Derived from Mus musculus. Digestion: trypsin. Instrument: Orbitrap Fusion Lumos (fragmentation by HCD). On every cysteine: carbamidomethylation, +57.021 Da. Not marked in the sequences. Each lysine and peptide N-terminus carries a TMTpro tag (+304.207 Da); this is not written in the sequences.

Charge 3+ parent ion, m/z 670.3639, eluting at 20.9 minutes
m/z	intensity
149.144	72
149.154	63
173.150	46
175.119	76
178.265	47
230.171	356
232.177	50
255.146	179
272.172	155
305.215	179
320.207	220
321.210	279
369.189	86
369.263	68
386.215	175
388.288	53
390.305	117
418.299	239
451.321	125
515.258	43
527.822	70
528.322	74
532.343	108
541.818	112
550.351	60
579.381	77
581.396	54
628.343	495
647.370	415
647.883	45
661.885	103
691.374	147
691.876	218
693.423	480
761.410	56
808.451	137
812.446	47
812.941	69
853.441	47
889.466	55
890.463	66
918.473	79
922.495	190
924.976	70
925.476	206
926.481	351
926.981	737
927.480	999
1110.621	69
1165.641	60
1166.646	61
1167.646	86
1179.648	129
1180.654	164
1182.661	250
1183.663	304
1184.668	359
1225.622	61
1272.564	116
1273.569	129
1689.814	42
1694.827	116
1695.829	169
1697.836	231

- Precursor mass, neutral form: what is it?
  2008.070 Da, which is the difference m/z − 1.00728 multiplied by 3.

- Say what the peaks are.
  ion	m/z
y1 +R	175.119
y2 +P	272.172
y3 +N	386.215
y4 +E	515.258
y5 +I	628.343
y11	1272.564
b1^2 +K	369.263
b4^2 +GCQ	541.818
b7^2 +PSD	691.374
y2-17	255.146
y3-17	369.189
tag ion	305.215
b7^2+i	691.876
y11+i	1273.569

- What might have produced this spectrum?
  KGCQPSDIENPR (almost certain, 99%)

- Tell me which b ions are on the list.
  b1, b4 and b7.

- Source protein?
  Integrin beta-1 (Itgb1, P09055), residues 73 to 84.